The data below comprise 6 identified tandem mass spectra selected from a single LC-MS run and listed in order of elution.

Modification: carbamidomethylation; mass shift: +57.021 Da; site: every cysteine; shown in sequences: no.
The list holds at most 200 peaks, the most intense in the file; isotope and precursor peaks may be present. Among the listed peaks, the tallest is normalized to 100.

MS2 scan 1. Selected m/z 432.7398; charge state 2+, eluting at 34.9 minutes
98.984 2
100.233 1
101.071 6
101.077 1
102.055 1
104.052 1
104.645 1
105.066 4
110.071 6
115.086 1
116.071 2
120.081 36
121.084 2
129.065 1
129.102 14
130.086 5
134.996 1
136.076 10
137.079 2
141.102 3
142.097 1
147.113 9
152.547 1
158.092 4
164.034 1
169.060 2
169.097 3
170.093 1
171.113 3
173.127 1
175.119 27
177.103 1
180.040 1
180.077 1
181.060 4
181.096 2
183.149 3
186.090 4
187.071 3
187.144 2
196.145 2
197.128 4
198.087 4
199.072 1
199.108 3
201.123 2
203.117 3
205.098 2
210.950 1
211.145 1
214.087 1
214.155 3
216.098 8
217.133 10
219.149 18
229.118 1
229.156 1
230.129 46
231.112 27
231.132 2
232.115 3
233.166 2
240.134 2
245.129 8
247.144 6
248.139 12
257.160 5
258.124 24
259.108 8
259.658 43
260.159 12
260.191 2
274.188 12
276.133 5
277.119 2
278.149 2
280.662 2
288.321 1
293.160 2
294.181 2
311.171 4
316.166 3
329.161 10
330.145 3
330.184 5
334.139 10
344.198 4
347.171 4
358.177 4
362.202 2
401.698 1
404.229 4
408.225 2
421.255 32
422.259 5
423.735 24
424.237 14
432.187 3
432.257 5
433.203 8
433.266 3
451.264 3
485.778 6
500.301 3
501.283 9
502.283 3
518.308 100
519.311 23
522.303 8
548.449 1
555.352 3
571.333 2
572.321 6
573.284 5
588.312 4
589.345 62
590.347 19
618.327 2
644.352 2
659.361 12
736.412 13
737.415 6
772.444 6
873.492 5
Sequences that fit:
1. QFAPFVR [99%]
Modified residues: none
Elemental formula: C42H61N11O9
Bond coverage: 6 of 6
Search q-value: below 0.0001
Protein: Periodic tryptophan protein 2 (PWP2, P25635)
Residues: 132-138
Precursor neutral mass: 863.465 Da
Stretches of unproven order: none
Ion assignments: 518.308 y4; 589.345 y5; 259.658 y4 2+; 120.081 imm. F; 421.255 y3; 175.119 y1; 258.124 b2-H2O; 423.735 prec-H2O 2+; 519.311 y4 isotope; 590.347 y5 isotope; 219.149 internal FV-CO; 424.237 prec-H2O 2+ isotope; 736.412 y6; 248.139 a2; 274.188 y2; 260.159 y4 2+ isotope; 329.161 b3-H2O; 217.133 internal PF-CO; 501.283 y4-NH3; 245.129 internal PF; 259.108 b2-NH3; 247.144 internal FV; 737.415 y6 isotope; 101.071 a1; 572.321 y5-NH3; 573.284 b5-H2O; 257.160 y2-NH3; 276.133 b2; 422.259 y3 isotope; 347.171 b3; 158.092 y1-NH3; 344.198 internal PFV; 404.229 y3-NH3; 316.166 internal FAP; 330.145 b3-NH3; 500.301 y4-H2O; 169.097 internal AP; 141.102 internal AP-CO; 502.283 y4-NH3 isotope; 121.084 imm. F isotope

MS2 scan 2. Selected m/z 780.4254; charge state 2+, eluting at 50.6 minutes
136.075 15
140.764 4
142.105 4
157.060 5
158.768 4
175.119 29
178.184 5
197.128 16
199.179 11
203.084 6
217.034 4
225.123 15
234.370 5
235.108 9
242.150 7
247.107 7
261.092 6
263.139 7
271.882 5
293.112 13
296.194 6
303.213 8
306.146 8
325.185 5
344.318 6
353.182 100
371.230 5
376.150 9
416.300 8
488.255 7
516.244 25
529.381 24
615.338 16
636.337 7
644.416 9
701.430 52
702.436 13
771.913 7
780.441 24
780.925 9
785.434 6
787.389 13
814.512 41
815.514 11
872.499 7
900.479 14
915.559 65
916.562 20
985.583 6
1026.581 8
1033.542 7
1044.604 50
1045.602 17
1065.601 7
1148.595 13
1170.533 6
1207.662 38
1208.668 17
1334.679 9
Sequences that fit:
1. (pyro)-QLQYETLGDILKR [99%]
Modified residues: cyclisation to pyroglutamate on the N-terminus
Elemental formula: C70H114N18O22
Bond coverage: 10 of 12
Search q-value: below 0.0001
Protein: Proteasome component ECM29 (ECM29, P38737)
Residues: 422-434
Precursor neutral mass: 1558.836 Da
Stretches of unproven order: Q1-L2, G8-D9
Ion assignments: 353.182 b3; 915.559 y8; 701.430 y6; 1044.604 y9; 814.512 y7; 1207.662 y10; 175.119 y1; 516.244 b4; 529.381 y4; 916.562 y8 isotope; 1045.602 y9 isotope; 1208.668 y10 isotope; 197.128 a2; 136.075 imm. Y; 225.123 b2; 702.436 y6 isotope; 293.112 internal YE; 815.514 y7 isotope; 416.300 y3; 303.213 y2; 242.150 internal LQ; 771.913 prec-NH3 2+; 325.185 a3

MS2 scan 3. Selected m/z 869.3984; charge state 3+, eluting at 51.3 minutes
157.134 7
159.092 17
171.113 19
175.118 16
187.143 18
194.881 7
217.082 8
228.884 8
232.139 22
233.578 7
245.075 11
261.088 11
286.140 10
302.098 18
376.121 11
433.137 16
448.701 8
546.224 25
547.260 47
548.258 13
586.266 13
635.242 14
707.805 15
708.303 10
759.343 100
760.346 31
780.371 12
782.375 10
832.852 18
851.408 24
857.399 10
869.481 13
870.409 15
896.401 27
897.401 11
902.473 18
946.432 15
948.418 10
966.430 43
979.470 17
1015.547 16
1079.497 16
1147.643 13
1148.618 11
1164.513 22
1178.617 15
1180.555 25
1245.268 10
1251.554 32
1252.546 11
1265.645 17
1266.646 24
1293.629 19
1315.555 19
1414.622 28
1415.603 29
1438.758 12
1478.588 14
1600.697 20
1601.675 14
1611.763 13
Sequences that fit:
1. VAIGDEMILWYSGM(ox)QHPDWEGR [90%]
Modified residues: oxidation on M14
Elemental formula: C116H168N30O35S2
Bond coverage: 9 of 21
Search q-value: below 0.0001
Protein: ATP-dependent helicase NAM7 (NAM7, P30771)
Residues: 293-314
Precursor neutral mass: 2605.173 Da
Stretches of unproven order: V1-A2, I3-L9, S12-Q15, P17-D18, W19-E20
Ion assignments: 759.343 y6; 547.260 y4; 1251.554 y11-CH4SO; 760.346 y6 isotope; 896.401 y7; 232.139 y2; 1164.513 y10-CH4SO; 1600.697 y13-CH4SO; 171.113 b2; 1315.555 y11; 302.098 internal GDE; 832.852 y13 2+; 159.092 imm. W; 433.137 internal GDEM; 175.118 y1; 1478.588 y12; 548.258 y4 isotope; 897.401 y7 isotope; 286.140 internal IGD; 448.701 y7 2+

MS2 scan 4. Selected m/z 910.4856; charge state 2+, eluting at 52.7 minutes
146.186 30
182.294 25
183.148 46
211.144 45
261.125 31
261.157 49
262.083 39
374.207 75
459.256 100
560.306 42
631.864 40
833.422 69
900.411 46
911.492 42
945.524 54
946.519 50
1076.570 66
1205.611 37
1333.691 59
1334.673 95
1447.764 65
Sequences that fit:
1. LPYLEQMQVVETLTR [90%]
Modified residues: none
Elemental formula: C81H134N20O25S
Bond coverage: 5 of 14
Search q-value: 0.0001
Protein: DNA mismatch repair protein HSM3 (HSM3, P38348)
Residues: 382-396
Precursor neutral mass: 1818.957 Da
Stretches of unproven order: L1-P2, E5-Q6, Q8-R15
Ion assignments: 374.207 b3; 1076.570 y9; 1333.691 y11; 945.524 y8; 946.519 y8 isotope; 183.148 a2; 211.144 b2

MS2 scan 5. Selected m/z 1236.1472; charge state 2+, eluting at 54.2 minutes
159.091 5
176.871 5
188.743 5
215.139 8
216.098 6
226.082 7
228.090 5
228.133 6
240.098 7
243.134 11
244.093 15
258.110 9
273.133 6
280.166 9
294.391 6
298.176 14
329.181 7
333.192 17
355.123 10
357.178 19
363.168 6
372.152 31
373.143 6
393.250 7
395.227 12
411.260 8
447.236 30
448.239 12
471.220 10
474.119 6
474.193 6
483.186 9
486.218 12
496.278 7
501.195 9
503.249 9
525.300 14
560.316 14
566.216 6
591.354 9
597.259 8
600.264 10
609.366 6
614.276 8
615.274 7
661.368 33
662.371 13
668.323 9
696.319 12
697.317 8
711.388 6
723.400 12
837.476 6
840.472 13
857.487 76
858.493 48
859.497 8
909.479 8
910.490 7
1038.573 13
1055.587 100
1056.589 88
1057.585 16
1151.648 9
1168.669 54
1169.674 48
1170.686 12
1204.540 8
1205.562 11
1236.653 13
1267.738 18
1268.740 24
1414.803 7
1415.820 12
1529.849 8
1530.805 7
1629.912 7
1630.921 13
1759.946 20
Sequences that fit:
1. IENEQVETNFVLPTPVTLNWK [99%]
Modified residues: none
Elemental formula: C113H175N27O35
Bond coverage: 14 of 20
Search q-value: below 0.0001
Protein: Phosphatidylethanolamine N-methyltransferase (CHO2, P05374)
Residues: 659-679
Precursor neutral mass: 2470.280 Da
Stretches of unproven order: I1-E2, V6-E7, T8-N9, P13-T14, P15-V16, W20-K21
Ion assignments: 1055.587 y9; 1056.589 y9 isotope; 857.487 y7; 1168.669 y10; 858.493 y7 isotope; 1169.674 y10 isotope; 661.368 y5; 372.152 internal NEQ; 447.236 y3; 1268.740 y11 isotope; 357.178 b3; 1267.738 y11; 333.192 y2; 1057.585 y9 2nd isotope; 244.093 internal EN; 525.300 internal PVTLN; 560.316 y4; 298.176 internal TPV; 662.371 y5 isotope; 1038.573 y9-NH3; 840.472 y7-NH3; 1630.921 y14 isotope; 395.227 internal PTPV; 486.218 b4; 1170.686 y10 2nd isotope; 696.319 b6-NH3; 448.239 y3 isotope; 243.134 b2; 471.220 internal NEQV; 1151.648 y10-NH3; 501.195 internal ENEQ; 258.110 internal EQ; 280.166 internal TPV-H2O; 1204.540 b10; 597.259 b5-NH3; 614.276 b5; 697.317 b6-NH3 isotope; 411.260 internal VLPT; 215.139 a2; 859.497 y7 2nd isotope; 496.278 internal PTPVT; 329.181 a3; 226.082 internal EN-H2O; 240.098 internal EQ-H2O; 1629.912 y14; 1414.803 y12; 216.098 internal TN; 228.133 internal QV; 363.168 internal TNF; 159.091 imm. W

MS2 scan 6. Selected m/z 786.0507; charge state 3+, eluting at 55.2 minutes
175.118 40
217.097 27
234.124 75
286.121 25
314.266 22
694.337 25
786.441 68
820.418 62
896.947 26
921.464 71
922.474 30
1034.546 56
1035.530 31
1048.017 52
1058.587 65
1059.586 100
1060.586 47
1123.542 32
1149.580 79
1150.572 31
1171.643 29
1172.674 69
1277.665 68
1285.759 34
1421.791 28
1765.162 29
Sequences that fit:
1. NFNDEFQAIKDLTTSTLQDR [90%]
Modified residues: none
Elemental formula: C101H158N28O37
Bond coverage: 7 of 19
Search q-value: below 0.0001
Protein: Clustered mitochondria protein 1 (CLU1, Q03690)
Residues: 360-379
Precursor neutral mass: 2355.130 Da
Stretches of unproven order: N1-F2, N3-I9, T14-D19
Ion assignments: 1149.580 y10; 234.124 a2; 921.464 y8; 1277.665 y11; 820.418 y7; 1034.546 y9; 1048.017 y18 2+; 175.118 y1; 922.474 y8 isotope

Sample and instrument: In terms of species, the sample is from Saccharomyces cerevisiae. Experimental condition: method: Orbitrap Fusion Lumos, C-terminal FLAG tag dataset. The sample was digested using trypsin.